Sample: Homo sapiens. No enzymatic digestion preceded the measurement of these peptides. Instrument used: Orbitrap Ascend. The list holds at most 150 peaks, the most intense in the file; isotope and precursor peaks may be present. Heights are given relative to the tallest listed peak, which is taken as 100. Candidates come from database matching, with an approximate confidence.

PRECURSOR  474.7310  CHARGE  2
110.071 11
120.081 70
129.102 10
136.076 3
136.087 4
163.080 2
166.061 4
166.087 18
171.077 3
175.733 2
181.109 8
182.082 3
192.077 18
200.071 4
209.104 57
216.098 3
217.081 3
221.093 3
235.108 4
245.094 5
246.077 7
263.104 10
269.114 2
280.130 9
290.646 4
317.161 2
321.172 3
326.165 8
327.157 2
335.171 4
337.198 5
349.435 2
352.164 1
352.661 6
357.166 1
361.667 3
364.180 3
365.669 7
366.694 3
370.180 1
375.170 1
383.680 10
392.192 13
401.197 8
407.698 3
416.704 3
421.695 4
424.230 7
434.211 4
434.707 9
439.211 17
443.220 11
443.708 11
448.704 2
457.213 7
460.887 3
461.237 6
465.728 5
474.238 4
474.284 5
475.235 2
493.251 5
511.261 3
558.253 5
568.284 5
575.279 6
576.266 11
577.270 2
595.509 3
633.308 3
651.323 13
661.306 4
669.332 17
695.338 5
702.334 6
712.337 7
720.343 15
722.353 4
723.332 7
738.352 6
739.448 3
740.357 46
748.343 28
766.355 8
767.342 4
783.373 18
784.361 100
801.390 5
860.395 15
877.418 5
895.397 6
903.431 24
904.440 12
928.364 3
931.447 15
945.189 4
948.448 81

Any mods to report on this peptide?
No modification to report.

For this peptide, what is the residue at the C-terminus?
Phenylalanine, i.e. F.

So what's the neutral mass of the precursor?
The neutral mass is 947.447 Da, from (m/z − 1.00728) × 2.

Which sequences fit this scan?
* AHKSSGTNF, probability 99%

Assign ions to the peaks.
y1 = 166.087, y2 = 280.130, y7 = 740.357, y8 = 877.418, y8²⁺ = 439.211, b2 = 209.104, b3 = 337.198, b4 = 424.230, b5 = 511.261, b6 = 568.284, b7 = 669.332, b7²⁺ = 335.171, b8 = 783.373, b8²⁺ = 392.192, y2-NH3 = 263.104, y7-H2O = 722.353, y7-NH3 = 723.332, y8-NH3 = 860.395, b5-H2O = 493.251, b7-H2O = 651.323, b7-H2O²⁺ = 326.165, b8-NH3 = 766.355, b8-NH3²⁺ = 383.680, a2 = 181.109, precursor-H2O²⁺ = 465.728, precursor = 948.448, int TN = 216.098, Imm-H = 110.071, Imm-F = 120.081

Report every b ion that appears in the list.
b2, b3, b4, b5, b6, b7 and b8.